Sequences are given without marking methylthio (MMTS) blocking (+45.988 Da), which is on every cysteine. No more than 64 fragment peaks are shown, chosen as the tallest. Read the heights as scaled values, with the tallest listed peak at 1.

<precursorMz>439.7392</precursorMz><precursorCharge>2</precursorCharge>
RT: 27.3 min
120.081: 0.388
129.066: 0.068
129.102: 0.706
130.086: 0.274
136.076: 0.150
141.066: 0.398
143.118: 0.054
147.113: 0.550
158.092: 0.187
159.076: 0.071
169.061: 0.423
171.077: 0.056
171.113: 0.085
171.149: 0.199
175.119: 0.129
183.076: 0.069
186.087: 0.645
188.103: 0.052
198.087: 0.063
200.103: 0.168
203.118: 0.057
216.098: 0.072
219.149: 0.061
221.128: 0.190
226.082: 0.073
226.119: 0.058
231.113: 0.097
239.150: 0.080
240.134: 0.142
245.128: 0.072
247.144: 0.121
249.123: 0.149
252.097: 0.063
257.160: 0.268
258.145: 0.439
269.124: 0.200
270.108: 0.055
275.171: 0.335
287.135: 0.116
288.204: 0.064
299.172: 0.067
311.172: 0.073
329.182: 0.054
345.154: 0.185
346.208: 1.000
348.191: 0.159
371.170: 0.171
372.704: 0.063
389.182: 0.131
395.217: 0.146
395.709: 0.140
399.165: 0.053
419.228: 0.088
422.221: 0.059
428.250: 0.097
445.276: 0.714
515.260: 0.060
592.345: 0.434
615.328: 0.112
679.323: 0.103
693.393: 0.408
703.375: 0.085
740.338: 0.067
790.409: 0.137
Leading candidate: ANTFVAQK (almost certain)
PTMs: none
Formula: C39H63N11O12
Monoisotopic mass: 877.4658 Da
Precursor mass error: -2.2 ppm
Neutral mass: 877.464 Da
Order taken from the database: A1-N2
Labelled peaks: {"120.081": "imm F", "129.102": "y1-H2O", "130.086": "y1-NH3", "143.118": "VA-CO internal", "147.113": "y1", "158.092": "a2", "169.061": "b2-NH3", "171.113": "VA internal", "186.087": "b2", "188.103": "NT-CO internal", "198.087": "NT-H2O internal", "200.103": "AQ internal", "216.098": "NT internal", "219.149": "FV-CO internal", "221.128": "TF-CO internal", "231.113": "TF-H2O internal", "247.144": "FV internal", "249.123": "TF internal", "257.160": "y2-H2O", "258.145": "y2-NH3", "269.124": "b3-H2O", "270.108": "b3-NH3", "275.171": "y2", "287.135": "b3", "299.172": "VAQ internal", "329.182": "y3-NH3", "346.208": "y3", "348.191": "TFV internal", "395.217": "y7-H2O 2+", "395.709": "y7-NH3 2+", "419.228": "TFVA internal", "428.250": "y4-NH3", "445.276": "y4", "515.260": "b5-H2O", "592.345": "y5", "693.393": "y6", "790.409": "y7-NH3"}

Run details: The specimen is from Marchantia polymorpha. Proteolytic enzyme: trypsin. Spectra from Orbitrap Exploris 480, fragmentation method HCD.